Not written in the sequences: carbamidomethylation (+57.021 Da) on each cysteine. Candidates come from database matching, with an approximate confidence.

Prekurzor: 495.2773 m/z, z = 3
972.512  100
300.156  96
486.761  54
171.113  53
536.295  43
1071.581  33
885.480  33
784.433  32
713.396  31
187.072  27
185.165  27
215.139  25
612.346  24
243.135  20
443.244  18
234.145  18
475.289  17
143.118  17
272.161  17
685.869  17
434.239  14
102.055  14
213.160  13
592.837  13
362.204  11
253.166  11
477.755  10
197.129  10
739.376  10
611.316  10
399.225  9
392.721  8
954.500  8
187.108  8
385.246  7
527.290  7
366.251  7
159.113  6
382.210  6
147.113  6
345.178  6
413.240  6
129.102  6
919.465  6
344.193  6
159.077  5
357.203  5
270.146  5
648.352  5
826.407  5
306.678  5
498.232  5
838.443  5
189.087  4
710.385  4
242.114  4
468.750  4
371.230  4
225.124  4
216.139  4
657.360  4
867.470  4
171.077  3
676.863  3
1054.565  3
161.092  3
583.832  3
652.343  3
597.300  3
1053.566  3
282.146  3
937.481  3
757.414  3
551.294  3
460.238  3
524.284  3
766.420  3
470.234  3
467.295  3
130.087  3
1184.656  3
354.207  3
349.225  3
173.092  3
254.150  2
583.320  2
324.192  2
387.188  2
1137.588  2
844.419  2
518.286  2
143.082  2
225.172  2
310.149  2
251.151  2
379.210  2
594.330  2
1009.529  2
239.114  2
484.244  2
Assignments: {"102.06": "imm E", "129.10": "y1-H2O", "130.09": "y1-NH3", "143.12": "a2", "147.11": "y1", "159.08": "internal-GE-CO", "159.11": "internal-VS-CO", "161.09": "internal-ST-CO", "171.08": "internal-ST-H2O", "171.11": "b2", "173.09": "y3-NH3^2", "185.17": "internal-IV-CO", "187.07": "internal-GE", "187.11": "internal-VS", "189.09": "internal-ST", "213.16": "internal-IV", "215.14": "internal-EI-CO", "225.12": "internal-EI-H2O", "234.15": "y2", "239.11": "internal-TH", "243.14": "internal-EI", "251.15": "internal-HL", "272.16": "a3", "282.15": "b3-H2O", "300.16": "b3", "306.68": "y5^2", "344.19": "y3-H2O", "345.18": "y3-NH3", "357.20": "y6^2", "362.20": "y3", "379.21": "internal-HLQ", "385.25": "a4", "392.72": "y7^2", "399.23": "internal-GEIV", "413.24": "b4", "434.24": "y8-H2O^2", "443.24": "y8^2", "475.29": "y4", "477.76": "y9-H2O^2", "486.76": "y9^2", "527.29": "y10-H2O^2", "536.30": "y10^2", "583.83": "y11-H2O^2", "592.84": "y11^2", "612.35": "y5", "648.35": "y12-H2O^2", "657.36": "y12^2", "676.86": "y13-H2O^2", "685.87": "y13^2", "713.40": "y6", "766.42": "y7-H2O", "784.43": "y7", "867.47": "y8-H2O", "885.48": "y8", "954.50": "y9-H2O", "972.51": "y9", "1009.53": "b10", "1053.57": "y10-H2O", "1054.57": "y10-NH3", "1071.58": "y10", "1184.66": "y11"}
Ranked matches:
* LGEIVSTATHLQSK 99%
PTMs: none
Chemical formula: C64H110N18O22
Precursor error: +3.9 ppm
Intensity explained: 86%
Bond coverage: 13 of 13
Observed mass: 1482.810 Da
Residues the ladder does not order: none

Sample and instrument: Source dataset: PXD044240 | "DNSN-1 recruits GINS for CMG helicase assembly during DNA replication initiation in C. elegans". Sample organism: Caenorhabditis elegans. Sample details: material: embryo extract; extract: immunoprecipitation of GFP- or TAP-tagged protein. Digested with trypsin. Data acquired on Q Exactive.